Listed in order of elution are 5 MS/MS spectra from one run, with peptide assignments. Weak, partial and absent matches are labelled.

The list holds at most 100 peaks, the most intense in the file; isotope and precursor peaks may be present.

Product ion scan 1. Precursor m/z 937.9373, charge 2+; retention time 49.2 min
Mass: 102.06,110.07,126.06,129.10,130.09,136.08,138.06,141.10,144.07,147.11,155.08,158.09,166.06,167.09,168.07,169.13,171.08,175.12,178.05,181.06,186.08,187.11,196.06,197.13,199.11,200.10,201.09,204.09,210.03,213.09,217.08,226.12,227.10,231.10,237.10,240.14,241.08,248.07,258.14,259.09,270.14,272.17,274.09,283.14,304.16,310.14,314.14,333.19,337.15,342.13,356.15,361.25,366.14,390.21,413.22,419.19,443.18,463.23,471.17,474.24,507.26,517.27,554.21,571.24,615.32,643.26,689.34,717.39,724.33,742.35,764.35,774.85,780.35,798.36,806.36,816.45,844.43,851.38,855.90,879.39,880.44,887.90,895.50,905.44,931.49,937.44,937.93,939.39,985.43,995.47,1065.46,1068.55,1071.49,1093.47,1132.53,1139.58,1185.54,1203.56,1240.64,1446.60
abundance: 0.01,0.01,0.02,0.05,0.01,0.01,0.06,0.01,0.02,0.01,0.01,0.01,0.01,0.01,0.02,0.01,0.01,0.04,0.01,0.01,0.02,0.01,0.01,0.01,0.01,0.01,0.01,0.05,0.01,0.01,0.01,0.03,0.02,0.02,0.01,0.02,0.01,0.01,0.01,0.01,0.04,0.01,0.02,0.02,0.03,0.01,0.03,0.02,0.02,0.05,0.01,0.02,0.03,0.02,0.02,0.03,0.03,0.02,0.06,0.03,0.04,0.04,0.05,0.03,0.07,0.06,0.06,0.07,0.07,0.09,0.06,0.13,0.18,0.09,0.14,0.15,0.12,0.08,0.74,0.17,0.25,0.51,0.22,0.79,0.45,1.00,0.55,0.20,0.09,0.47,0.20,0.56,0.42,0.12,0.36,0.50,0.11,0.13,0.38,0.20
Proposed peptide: VPEDETAHDVTVTM(+15.99)SAR selected as M+1 [very strong]
Molecular formula: C76H124N22O31S
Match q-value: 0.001
Order taken from the database: D4-T6, T11-M14, S15-A16
Matched peaks: 102.06 Imm-E; 110.07 Imm-H; 158.09 y1-NH3; 169.13 a2; 175.12 y1; 197.13 b2; 333.19 y3; 471.17 int(PEDE); 517.27 y5-CH4SO; 717.39 y7-CH4SO; 724.33 b7-H2O; 764.35 y7-NH3; 774.85 y14²⁺; 816.45 y8-CH4SO; 879.39 b8; 880.44 y8; 887.90 y16²⁺; 995.47 y9; 1093.47 b10; 1132.53 y10; 1139.58 y11-CH4SO; 1185.54 y11-H2O; 1203.56 y11

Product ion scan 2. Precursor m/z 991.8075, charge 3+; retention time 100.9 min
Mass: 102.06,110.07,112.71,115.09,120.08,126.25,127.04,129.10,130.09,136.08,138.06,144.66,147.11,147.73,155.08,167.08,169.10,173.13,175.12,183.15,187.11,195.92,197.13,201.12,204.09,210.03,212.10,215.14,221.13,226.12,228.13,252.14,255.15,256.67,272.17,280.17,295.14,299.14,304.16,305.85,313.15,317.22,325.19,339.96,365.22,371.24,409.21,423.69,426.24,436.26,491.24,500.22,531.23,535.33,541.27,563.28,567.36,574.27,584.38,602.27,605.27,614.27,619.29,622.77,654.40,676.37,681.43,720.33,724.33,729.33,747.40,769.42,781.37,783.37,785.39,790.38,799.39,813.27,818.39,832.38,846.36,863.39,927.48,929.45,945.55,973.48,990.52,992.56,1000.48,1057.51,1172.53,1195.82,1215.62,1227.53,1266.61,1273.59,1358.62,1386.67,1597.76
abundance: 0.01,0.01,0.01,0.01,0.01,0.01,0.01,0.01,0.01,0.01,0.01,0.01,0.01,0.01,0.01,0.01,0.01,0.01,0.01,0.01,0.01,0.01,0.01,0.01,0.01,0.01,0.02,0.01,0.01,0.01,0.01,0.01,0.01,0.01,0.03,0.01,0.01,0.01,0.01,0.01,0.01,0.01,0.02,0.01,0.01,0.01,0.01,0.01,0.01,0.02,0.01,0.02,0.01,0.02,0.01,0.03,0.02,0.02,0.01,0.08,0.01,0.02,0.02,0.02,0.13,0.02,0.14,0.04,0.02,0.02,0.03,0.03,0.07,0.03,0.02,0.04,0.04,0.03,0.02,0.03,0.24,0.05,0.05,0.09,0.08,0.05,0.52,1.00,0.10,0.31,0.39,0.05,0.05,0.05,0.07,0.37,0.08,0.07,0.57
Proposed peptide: QPQHGAPM(+15.99)PGGTSLPNLTN(+0.98)GAC(+57.02)DSPVVPR selected as M+1 [strong]
Molecular formula: C124H198N38O43S2
Order taken from the database: Q1-P2, Q3-H4, G5-A6, P7-M8, P9-L14, P15-N16, P25-V26
Matched peaks: 110.07 Imm-H; 155.08 int(PG); 169.10 int(AP); 173.13 int(SL-CO); 175.12 y1; 197.13 int(PV); 201.12 int(SL); 212.10 int(PN); 215.14 int(LT); 226.12 b2; 228.13 int(NL); 255.15 y2-NH3; 272.17 y2; 313.15 int(PGGT); 325.19 int(LPN); 371.24 y3; 423.69 b8-NH3²⁺; 426.24 int(PNLT); 491.24 b4; 500.22 b10-H2O²⁺; 531.23 b5-NH3; 567.36 y5; 602.27 b6-NH3; 619.29 b6; 622.77 b13-H2O²⁺; 654.40 y6; 769.42 y7; 790.38 y15-H2O²⁺; 799.39 y15²⁺; 846.36 b8-NH3; 863.39 b8; 929.45 y8; 1000.48 y9; 1057.51 y10; 1172.53 y11; 1273.59 y12; 1358.62 b14-NH3; 1386.67 y13; 1597.76 y15

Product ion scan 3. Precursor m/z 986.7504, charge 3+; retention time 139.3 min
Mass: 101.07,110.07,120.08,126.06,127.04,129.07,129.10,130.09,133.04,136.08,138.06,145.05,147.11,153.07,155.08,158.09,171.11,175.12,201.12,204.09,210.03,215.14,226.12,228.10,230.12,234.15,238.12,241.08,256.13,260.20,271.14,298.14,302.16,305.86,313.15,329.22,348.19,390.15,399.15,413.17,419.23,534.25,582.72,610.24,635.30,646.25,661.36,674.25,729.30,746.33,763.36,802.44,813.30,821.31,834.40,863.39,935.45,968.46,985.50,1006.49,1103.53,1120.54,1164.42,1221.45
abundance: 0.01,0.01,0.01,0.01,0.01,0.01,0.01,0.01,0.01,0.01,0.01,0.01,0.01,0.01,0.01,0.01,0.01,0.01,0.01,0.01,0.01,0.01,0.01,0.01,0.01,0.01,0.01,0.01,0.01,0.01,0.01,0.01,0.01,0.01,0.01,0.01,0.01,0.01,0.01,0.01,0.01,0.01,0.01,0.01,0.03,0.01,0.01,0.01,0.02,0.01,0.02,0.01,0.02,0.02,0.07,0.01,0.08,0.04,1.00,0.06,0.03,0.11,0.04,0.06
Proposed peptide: C(+39.99)VFM(+15.99)HFNNDGC(+57.02)TLSGVNATAQTDANSK [moderate]
Matched peaks: 101.07 Imm-Q; 110.07 Imm-H; 120.08 Imm-F; 129.10 y1-H2O; 130.09 y1-NH3; 133.04 Imm-C(cam); 147.11 y1; 201.12 int(LS); 215.14 int(TL); 230.12 int(QT); 234.15 y2; 271.14 int(GVN); 348.19 y3; 390.15 b3; 419.23 y4; 534.25 y5; 582.72 b9²⁺; 635.30 y6; 646.25 a5; 674.25 b5; 746.33 y7-NH3; 763.36 y7; 821.31 b6; 834.40 y8; 935.45 y9; 1006.49 y10; 1120.54 y11; 1164.42 b9; 1221.45 b10

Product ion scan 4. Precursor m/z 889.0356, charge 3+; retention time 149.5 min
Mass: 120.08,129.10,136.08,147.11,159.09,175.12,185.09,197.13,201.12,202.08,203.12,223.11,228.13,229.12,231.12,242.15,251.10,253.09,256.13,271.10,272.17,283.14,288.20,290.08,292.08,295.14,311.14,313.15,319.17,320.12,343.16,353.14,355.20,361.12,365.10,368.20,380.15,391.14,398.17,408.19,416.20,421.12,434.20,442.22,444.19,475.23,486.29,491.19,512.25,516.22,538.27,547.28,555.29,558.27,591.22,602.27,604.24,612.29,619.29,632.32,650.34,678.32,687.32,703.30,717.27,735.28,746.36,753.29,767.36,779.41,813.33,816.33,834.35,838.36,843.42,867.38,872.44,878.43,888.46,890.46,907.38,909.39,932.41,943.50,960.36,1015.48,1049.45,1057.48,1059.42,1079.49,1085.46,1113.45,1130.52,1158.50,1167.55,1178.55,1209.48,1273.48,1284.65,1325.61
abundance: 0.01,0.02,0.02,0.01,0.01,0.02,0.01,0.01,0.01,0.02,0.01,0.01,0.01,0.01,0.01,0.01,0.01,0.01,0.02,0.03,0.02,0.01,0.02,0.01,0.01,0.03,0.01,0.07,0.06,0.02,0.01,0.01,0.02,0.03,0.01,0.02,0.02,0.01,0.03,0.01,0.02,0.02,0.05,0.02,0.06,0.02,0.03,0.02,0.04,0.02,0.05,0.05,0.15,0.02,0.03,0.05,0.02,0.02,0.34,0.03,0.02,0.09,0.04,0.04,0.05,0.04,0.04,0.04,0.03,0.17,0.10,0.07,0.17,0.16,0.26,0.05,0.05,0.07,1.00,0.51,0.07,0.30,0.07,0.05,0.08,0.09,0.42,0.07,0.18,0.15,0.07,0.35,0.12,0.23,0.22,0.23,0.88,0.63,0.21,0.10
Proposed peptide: VMC(+57.02)EASGVPTN(+0.98)MIC(+57.02)GM(+15.99)AC(+57.02)MLDSGR selected as M+1 [weak] / VMC(+57.02)EASGVPTNMIC(+57.02)GM(+15.99)AC(+57.02)MLDSGR selected as M+2 [weak]
Deamidation and a 13C precursor both add about 1 Da.
Matched peaks for the first candidate: 175.12 y1; 203.12 a2; 231.12 b2; 319.17 y3; 355.20 int(GVPT); 361.12 int(C(+57.02)EA); 365.10 int(C(+57.02)GM(+15.99)); 391.14 b3; 421.12 int(MC(+57.02)E); 434.20 y4; 547.28 y5; 591.22 b5; 678.32 y6; 717.27 b7-H2O; 735.28 b7; 816.33 b8-H2O; 834.35 b8; 838.36 y7; 909.39 y8; 1049.45 y10-CH4SO; 1113.45 y10; 1209.48 y11-CH4SO; 1273.48 y11

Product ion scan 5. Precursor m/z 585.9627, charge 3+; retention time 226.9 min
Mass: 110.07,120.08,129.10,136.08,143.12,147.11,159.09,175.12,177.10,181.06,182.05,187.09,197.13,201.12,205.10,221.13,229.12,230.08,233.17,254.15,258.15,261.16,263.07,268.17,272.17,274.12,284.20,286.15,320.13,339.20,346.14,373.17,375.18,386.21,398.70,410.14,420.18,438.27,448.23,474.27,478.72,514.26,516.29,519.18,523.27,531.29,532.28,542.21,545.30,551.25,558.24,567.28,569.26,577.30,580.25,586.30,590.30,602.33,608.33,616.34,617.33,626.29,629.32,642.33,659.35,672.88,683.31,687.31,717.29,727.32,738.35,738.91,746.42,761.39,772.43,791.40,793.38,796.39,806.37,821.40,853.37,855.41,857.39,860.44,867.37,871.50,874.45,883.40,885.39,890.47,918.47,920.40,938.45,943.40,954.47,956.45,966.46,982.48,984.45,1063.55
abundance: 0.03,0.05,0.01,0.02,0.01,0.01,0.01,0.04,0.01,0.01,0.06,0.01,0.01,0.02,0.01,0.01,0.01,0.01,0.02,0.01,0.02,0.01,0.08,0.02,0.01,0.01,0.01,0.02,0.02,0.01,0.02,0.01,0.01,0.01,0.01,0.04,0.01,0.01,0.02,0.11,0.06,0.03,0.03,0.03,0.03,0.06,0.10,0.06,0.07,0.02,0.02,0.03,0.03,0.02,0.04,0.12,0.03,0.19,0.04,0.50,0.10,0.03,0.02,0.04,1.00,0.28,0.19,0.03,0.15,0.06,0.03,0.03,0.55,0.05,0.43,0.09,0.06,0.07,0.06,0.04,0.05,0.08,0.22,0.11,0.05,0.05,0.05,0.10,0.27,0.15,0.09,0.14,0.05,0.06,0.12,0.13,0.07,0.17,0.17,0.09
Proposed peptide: unassigned

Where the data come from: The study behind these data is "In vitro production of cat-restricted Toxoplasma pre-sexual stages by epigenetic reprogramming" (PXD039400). Species in the dataset: Homo sapiens and Toxoplasma gondii RH. Recorded for this sample: strain: RH AP2XII-1 mAID / AP2XI-2 mAID; material: infected human foreskin fibroblast cells; genotype: AP2XII-1 and AP2XI-2 conditional double knockdown (auxin-inducible degron); treatment: indole-3-acetic acid (AP2 depletion); time: 48 h; medium: DMEM with 10% fetal bovine serum. Peptides were produced with trypsin as the protease. Instrument of acquisition: Q Exactive HF.